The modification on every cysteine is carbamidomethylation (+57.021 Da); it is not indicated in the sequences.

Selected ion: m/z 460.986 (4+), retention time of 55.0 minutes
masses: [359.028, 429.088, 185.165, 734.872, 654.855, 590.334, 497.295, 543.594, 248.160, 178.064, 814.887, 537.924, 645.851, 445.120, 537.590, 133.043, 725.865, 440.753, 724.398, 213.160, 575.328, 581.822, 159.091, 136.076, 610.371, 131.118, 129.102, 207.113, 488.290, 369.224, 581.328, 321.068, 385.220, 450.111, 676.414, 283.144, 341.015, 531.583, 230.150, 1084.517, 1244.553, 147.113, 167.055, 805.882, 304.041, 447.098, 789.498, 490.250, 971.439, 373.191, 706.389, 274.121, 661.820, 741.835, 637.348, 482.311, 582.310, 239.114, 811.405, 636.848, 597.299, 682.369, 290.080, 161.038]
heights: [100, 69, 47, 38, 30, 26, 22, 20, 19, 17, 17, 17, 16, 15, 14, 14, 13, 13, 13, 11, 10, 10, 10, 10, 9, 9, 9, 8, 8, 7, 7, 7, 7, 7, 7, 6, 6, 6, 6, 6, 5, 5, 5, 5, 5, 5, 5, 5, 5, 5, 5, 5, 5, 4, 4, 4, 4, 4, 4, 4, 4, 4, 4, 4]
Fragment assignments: y1-H2O at 129.102 | imm. C(cam) at 133.043 | y1 at 147.113 | imm. W at 159.091 | a2 at 185.165 | b2 at 213.160 | y2-H2O at 230.150 | HT internal at 239.114 | y2 at 248.160 | LC internal at 274.121 | CE internal at 290.080 | CC internal at 321.068 | b3 at 373.191 | y3 at 385.220 | y7 2+ at 440.753 | CCE internal at 450.111 | y8-H2O 2+ at 488.290 | y11 3+ at 490.250 | y8 2+ at 497.295 | y12 3+ at 543.594 | y9-H2O 2+ at 581.328 | y9-NH3 2+ at 581.822 | y9 2+ at 590.334 | y10-H2O 2+ at 645.851 | y10 2+ at 654.855 | y6-H2O at 706.389 | y6 at 724.398 | y11-H2O 2+ at 725.865 | y11 2+ at 734.872 | y12-H2O 2+ at 805.882 | y12 2+ at 814.887
Leading candidate: VLCCEWLRPELHTK
ID confidence: strong
Lower-ranked matches: VLCCEWLRPEIHTK [very weak]
Mass alone cannot separate the I and L versions.
Modified residues: only the fixed ones
Formula: C81H129N23O22S2
Cleavages seen: 10 of 13
Observed mass: 1839.915 Da
Order not shown by the fragments: V1-L2, P9-L11

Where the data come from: The analysed material came from Homo sapiens. Enzymatic digestion was performed using trypsin. MS/MS fragmentation: HCD.